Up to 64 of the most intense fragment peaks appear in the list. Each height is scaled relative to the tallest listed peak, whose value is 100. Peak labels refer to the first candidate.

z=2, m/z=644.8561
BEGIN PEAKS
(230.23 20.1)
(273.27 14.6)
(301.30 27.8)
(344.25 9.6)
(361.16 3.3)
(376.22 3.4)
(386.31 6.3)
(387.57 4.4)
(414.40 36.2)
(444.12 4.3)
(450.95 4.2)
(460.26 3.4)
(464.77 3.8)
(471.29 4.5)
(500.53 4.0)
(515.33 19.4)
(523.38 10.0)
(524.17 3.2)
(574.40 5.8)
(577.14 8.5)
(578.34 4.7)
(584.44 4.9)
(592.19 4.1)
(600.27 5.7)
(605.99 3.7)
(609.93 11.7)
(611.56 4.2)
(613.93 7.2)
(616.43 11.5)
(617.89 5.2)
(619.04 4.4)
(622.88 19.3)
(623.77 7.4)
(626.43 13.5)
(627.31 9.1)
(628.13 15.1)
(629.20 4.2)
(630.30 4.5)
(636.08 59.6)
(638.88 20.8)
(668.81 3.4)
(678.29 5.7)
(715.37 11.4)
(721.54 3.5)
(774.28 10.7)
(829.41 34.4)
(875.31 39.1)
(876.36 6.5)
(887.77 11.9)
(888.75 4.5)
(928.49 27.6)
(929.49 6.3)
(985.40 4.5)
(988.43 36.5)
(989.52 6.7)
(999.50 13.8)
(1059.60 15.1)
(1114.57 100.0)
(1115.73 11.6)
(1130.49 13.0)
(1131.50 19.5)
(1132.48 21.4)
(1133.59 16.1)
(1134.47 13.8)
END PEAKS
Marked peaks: 273.27 -> a1 | 301.30 -> b1 | 361.16 -> y3 | 386.31 -> a2 | 414.40 -> b2 | 460.26 -> y4 | 515.33 -> b3 | 574.40 -> y5 | 616.43 -> a4 | 626.43 -> b4-H2O | 636.08 -> precursor-H2O++ | 715.37 -> b5 | 774.28 -> y7 | 829.41 -> b6 | 875.31 -> y8 | 876.36 -> y8 isotope | 928.49 -> b7 | 929.49 -> b7 isotope | 988.43 -> y9 | 989.52 -> y9 isotope | 999.50 -> b8 | 1114.57 -> b9 | 1115.73 -> b9 isotope
Assignment: [TMT6plex]-AITEANVADR
Estimated probability: 99%
Close rivals: none found
Precursor neutral mass: 1287.698 Da

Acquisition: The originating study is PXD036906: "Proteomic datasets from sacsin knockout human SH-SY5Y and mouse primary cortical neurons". The sample was sourced from Mus musculus. Proteins were proteolysed with trypsin. Spectra were acquired by CID fragmentation. The fragment scans are low resolution (about ±0.5 m/z).